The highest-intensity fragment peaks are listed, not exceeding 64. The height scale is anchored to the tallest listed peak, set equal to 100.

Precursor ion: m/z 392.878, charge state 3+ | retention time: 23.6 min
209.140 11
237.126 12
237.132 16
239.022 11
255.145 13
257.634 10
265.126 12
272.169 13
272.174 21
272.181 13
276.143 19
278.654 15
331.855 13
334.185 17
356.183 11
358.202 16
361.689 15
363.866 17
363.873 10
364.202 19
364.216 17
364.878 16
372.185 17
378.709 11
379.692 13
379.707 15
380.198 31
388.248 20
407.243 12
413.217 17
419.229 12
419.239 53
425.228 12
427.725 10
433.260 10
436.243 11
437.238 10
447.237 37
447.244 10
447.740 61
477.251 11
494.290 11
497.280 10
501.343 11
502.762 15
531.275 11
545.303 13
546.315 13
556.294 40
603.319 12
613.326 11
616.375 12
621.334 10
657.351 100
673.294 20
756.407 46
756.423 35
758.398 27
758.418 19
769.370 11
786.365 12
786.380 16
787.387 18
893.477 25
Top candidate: SPVHVTHFPR, 0.99
PTMs: none
Molecular formula: C54H81N17O13
Intensity explained: 35%
Protein: Asparagine--tRNA ligase (NEF87_004514, A0ABY6I088)
Organism: Candidatus Lokiarchaeum
Matched peaks:
209.140 11 unassigned
237.126 12 unassigned
237.132 16 unassigned
239.022 11 unassigned
255.145 13 y2-NH3
257.634 10 unassigned
265.126 12 unassigned
272.169 13 y2
272.174 21 unassigned
272.181 13 unassigned
276.143 19 unassigned
278.654 15 y4 2+
331.855 13 unassigned
334.185 17 unassigned
356.183 11 unassigned
358.202 16 unassigned
361.689 15 unassigned
363.866 17 unassigned
363.873 10 y9 3+
364.202 19 unassigned
364.216 17 unassigned
364.878 16 unassigned
372.185 17 unassigned
378.709 11 y6 2+
379.692 13 unassigned
379.707 15 b7 2+
380.198 31 unassigned
388.248 20 unassigned
407.243 12 unassigned
413.217 17 unassigned
419.229 12 unassigned
419.239 53 y3
425.228 12 unassigned
427.725 10 unassigned
433.260 10 PVHV internal
436.243 11 unassigned
437.238 10 unassigned
447.237 37 unassigned
447.244 10 y7 2+
447.740 61 unassigned
477.251 11 unassigned
494.290 11 unassigned
497.280 10 unassigned
501.343 11 unassigned
502.762 15 unassigned
531.275 11 unassigned
545.303 13 y9 2+
546.315 13 unassigned
556.294 40 y4
603.319 12 b6-H2O
613.326 11 unassigned
616.375 12 unassigned
621.334 10 b6
657.351 100 y5
673.294 20 unassigned
756.407 46 unassigned
756.423 35 y6
758.398 27 b7
758.418 19 unassigned
769.370 11 unassigned
786.365 12 unassigned
786.380 16 unassigned
787.387 18 unassigned
893.477 25 y7

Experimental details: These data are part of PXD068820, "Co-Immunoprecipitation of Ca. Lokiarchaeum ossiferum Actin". Species sampled: Candidatus Lokiarchaeum ossiferum. Conditions of this sample: material: formaldehyde-crosslinked cell lysate; treatment: anti-Lokiactin antibody pull-down; extract: immunoprecipitation, on-bead digest. Peptides were generated by digestion with trypsin. Instrument: timsTOF HT.